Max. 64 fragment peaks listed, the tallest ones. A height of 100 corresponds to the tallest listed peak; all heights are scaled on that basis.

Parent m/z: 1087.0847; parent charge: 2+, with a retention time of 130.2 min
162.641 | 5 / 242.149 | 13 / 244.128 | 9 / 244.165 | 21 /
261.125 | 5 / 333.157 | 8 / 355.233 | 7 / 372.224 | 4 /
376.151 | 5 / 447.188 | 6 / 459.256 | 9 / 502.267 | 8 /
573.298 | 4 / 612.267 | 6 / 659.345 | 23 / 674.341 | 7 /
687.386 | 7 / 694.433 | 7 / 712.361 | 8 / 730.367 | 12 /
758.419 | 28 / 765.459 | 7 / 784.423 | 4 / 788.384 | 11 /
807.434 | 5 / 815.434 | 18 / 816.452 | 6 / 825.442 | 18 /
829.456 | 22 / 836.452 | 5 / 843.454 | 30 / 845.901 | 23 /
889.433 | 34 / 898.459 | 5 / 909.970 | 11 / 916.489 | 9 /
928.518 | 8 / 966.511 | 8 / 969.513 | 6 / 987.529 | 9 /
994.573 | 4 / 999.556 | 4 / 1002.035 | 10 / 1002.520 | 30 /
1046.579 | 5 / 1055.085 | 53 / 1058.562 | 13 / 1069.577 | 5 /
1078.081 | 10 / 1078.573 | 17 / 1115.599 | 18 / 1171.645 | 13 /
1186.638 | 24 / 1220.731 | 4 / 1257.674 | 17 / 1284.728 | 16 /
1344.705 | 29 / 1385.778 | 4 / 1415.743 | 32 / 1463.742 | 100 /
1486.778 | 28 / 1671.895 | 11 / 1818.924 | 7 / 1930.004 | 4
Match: AVAIM[+15.9949]K[+57.0215]AASAALITNTNSQPK (highly likely)
Modified residues: oxidation on M5 and carbamidomethylation on K6
Theoretical neutral mass: 2172.1573 Da
Matched intensity: 65%
Cleavages seen: 18 of 20
Residues whose order the peaks leave open: A1-V2, P20-K21
Peak labels:
242.15 b3
244.17 y2
261.13 IM[+15.9949] internal
333.16 M[+15.9949]K[+57.0215] internal
355.23 b4
372.22 y3
459.26 y4
502.27 b5
573.30 y5
674.34 y6
687.39 b6
758.42 b7
765.46 b8-CH4SO
788.38 y7
829.46 b8
836.45 y16(2+)
889.43 y8
909.97 y17(2+)
916.49 b9
966.51 y18(2+)
969.51 b10-H2O
987.53 b10
1002.04 y19(2+)
1002.52 y9
1055.09 precursor-CH4SO(2+)
1058.56 b11
1078.08 precursor-H2O(2+)
1078.57 precursor-NH3(2+)
1115.60 y10
1171.65 b12
1186.64 y11
1220.73 b13-CH4SO
1257.67 y12
1284.73 b13
1344.71 y13
1385.78 b14
1415.74 y14
1486.78 y15
1671.90 y16
1818.92 y17
1930.00 b19

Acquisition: The sample: organism: Synechococcus; treatment: cyanophage infection. Peptides were produced with trypsin as the protease. The measurements used Q Exactive as the mass spectrometer and HCD for fragmentation.